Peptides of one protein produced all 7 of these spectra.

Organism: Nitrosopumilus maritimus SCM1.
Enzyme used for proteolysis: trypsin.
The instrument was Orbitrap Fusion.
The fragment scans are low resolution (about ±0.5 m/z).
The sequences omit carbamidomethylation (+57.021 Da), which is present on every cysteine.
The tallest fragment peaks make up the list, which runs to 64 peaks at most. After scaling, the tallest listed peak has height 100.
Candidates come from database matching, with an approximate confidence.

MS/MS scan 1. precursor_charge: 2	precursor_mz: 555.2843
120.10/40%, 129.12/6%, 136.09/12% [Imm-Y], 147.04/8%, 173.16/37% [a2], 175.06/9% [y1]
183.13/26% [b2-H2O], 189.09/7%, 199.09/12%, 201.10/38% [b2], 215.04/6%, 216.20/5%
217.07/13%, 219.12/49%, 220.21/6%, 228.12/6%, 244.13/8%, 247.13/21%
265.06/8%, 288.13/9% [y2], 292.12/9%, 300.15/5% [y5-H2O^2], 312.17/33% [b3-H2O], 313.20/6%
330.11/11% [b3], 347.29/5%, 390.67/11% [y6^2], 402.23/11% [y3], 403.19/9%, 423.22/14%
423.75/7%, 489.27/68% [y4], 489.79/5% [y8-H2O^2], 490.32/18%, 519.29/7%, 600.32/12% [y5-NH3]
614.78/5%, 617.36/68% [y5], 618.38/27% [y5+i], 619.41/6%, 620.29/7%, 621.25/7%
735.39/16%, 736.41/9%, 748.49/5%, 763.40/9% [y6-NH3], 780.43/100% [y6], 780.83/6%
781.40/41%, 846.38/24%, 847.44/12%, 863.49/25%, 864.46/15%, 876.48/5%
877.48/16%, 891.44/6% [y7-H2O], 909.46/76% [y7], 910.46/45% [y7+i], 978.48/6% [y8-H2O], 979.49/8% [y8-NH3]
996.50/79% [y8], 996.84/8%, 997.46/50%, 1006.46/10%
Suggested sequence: LSEYQSNIR, probability 0.99

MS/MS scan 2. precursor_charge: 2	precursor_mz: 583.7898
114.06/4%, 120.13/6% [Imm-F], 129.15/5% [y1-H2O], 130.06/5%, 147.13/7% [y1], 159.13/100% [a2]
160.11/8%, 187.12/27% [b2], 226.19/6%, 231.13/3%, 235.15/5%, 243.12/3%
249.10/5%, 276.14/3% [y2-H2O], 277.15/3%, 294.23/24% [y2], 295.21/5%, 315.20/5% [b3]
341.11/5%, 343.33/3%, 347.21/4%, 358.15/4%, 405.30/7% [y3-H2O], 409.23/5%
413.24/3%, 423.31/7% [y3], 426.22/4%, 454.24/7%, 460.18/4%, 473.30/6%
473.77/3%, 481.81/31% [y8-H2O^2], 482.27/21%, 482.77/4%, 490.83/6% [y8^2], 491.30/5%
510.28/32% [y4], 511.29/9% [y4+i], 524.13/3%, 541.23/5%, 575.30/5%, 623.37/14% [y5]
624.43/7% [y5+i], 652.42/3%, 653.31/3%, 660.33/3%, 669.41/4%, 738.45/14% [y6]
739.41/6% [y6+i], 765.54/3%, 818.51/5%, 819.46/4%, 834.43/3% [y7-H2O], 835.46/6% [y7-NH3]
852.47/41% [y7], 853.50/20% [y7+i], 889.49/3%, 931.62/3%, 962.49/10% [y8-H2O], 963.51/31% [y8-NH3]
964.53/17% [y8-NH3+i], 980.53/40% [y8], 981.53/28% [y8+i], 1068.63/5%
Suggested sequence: SVQNDLSEFK, probability 0.99

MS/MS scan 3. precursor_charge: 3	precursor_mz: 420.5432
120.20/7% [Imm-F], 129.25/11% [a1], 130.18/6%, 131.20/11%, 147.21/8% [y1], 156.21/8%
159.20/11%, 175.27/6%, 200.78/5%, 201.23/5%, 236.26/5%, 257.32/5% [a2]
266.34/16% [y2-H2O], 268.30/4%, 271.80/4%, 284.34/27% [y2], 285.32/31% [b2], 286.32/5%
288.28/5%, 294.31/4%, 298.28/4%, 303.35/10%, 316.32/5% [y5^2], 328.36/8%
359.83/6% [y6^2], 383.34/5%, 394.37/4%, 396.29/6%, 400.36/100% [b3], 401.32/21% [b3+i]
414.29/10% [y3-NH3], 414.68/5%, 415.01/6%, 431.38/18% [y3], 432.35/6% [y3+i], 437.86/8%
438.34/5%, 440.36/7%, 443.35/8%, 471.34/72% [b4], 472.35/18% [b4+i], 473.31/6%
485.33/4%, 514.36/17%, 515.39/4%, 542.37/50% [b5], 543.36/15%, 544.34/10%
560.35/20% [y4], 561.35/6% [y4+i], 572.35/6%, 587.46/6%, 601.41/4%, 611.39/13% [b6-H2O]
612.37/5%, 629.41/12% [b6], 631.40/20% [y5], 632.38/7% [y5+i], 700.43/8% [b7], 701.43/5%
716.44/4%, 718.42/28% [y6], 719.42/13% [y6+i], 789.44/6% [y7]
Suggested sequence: RQDAASAEFHK, probability 0.99

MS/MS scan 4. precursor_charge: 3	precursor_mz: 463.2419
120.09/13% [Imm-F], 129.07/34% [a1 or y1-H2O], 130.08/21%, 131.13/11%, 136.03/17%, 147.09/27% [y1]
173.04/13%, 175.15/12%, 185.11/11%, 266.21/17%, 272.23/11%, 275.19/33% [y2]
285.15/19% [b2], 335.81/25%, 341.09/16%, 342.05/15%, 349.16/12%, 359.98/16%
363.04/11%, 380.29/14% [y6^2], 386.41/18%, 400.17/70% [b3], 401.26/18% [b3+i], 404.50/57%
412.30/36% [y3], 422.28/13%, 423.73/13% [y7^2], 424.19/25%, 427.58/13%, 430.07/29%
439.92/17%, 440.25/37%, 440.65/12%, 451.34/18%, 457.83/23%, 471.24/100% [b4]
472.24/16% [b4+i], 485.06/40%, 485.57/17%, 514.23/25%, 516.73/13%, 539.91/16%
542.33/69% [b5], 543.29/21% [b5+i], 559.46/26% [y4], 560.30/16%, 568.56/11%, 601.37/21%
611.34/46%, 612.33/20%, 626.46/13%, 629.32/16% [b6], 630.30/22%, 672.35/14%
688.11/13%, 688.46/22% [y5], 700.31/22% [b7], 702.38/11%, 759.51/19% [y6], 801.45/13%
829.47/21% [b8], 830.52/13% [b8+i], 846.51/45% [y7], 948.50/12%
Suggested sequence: RQDAASAEFHKK, probability 0.99

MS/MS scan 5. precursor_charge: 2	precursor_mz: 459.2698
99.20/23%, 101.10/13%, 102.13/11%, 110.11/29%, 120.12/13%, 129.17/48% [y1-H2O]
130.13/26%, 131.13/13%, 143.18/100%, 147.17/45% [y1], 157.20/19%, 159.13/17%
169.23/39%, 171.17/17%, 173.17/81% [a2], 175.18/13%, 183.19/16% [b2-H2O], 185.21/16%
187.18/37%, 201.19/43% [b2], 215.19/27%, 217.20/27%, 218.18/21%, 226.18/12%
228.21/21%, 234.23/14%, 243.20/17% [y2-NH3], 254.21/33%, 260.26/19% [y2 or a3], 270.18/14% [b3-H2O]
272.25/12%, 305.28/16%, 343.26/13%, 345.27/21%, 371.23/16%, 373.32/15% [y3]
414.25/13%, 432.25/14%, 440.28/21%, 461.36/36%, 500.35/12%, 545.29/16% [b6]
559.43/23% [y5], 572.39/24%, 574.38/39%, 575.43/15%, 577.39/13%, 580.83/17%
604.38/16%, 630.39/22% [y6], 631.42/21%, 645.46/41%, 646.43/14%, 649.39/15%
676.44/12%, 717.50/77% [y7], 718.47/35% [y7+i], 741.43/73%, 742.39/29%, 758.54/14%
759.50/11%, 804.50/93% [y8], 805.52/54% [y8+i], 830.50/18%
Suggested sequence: ISSAADIIK, probability 0.99

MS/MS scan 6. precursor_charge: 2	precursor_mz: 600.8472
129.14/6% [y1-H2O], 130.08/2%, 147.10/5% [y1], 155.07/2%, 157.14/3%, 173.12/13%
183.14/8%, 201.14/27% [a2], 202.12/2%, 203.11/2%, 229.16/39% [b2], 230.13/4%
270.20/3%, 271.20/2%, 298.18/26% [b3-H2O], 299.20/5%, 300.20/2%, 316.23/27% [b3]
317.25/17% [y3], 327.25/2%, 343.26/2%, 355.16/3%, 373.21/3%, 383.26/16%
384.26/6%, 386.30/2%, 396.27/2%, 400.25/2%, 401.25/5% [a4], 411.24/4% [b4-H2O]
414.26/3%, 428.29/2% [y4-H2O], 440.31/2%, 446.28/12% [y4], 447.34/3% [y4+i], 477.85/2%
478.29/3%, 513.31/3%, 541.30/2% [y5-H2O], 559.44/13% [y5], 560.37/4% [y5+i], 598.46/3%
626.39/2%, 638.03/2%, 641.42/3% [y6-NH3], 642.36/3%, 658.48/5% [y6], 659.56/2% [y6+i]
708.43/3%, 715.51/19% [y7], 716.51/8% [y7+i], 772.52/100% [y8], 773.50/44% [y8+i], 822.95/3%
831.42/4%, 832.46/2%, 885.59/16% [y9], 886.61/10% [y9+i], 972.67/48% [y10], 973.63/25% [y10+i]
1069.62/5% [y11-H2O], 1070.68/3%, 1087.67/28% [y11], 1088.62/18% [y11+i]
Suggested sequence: IDSLGGVIEGLK, probability 0.99

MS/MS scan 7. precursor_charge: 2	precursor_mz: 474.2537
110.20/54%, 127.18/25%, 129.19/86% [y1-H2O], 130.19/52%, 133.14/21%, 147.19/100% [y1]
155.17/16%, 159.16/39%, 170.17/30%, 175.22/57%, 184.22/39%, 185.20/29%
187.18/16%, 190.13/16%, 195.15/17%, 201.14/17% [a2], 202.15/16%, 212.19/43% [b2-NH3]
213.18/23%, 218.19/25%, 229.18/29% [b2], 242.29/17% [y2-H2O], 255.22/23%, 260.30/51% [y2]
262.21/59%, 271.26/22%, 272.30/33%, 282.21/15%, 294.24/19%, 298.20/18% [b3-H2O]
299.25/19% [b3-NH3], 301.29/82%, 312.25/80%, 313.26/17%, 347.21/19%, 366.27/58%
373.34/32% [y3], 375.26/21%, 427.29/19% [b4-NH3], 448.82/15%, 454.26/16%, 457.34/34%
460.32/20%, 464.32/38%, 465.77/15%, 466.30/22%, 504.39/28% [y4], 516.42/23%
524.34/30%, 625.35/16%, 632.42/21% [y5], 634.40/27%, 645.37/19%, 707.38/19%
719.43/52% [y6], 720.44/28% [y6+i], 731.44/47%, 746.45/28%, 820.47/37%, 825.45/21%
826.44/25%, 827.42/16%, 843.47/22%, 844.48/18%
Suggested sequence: NNSQMIIK, probability 0.99

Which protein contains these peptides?
Chemotaxis protein (Nmar_0445, A9A5E2).

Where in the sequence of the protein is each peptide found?
NNSQMIIK (153-160), IDSLGGVIEGLK (254-265), SVQNDLSEFK (319-328), ISSAADIIK (342-350), RQDAASAEFHK (351-361), RQDAASAEFHKK (351-362), LSEYQSNIR (394-402).

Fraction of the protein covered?
60 of its 509 residues (12%).